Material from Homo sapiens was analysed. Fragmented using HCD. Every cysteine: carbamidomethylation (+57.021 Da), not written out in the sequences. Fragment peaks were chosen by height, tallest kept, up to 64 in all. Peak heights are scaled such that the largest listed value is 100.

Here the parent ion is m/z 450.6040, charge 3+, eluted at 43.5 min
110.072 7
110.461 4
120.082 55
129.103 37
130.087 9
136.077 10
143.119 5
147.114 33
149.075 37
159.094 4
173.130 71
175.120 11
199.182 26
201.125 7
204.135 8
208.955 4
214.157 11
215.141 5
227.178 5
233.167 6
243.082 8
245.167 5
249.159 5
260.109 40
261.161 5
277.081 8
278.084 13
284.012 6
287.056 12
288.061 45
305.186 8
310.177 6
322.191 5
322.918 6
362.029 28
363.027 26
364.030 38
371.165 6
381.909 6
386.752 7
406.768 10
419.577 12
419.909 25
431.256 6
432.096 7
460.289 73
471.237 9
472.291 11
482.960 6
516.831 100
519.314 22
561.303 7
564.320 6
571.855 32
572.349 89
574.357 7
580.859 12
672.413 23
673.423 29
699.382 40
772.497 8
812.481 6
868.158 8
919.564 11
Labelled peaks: y1 147.114, y5 673.423, y6 772.497, y6 2+ 386.752, y7 919.564, y7 2+ 460.289, y8 2+ 516.831, y9 2+ 580.859, y1-NH3 130.087, y9-H2O 2+ 571.855, y9-NH3 2+ 572.349, F immonium 120.082
Proposed sequence: (+42.01)-FQLFVLERKK
Match confidence: 90%
Could also be: none
Monoisotopic mass: 1348.7867 Da | Bond coverage: 6 of 9 | Measured neutral mass: 1348.790 Da | Stretches of unproven order: L6-K9